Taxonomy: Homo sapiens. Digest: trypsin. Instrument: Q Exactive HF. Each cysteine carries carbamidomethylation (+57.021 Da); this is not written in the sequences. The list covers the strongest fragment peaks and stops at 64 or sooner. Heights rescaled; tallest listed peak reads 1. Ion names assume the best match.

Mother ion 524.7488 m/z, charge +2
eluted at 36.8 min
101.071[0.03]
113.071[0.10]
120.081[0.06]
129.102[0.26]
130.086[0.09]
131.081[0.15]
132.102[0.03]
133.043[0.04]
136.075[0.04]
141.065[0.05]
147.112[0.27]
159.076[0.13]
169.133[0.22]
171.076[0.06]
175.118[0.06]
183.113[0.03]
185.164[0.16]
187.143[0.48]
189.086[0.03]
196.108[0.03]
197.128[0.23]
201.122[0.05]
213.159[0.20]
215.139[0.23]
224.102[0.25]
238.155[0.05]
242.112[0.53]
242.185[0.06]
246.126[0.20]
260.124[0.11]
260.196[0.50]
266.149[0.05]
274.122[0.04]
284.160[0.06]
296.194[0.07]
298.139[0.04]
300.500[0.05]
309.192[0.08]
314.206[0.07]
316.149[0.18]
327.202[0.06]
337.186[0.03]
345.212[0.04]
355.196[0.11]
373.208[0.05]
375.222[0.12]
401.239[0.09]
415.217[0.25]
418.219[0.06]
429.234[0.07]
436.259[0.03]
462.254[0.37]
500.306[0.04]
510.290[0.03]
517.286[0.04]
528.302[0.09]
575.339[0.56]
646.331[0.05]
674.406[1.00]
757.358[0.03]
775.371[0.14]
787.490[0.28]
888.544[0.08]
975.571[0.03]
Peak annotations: {"175.118": "y1 +R", "418.219": "y3 +GW", "517.286": "y4 +V", "646.331": "y5 +E", "775.371": "y6 +E", "274.122": "b2 +CL", "757.358": "y6-H2O", "133.043": "a1", "246.126": "a2"}
Best hit: CLEEVGWR, probability 0.80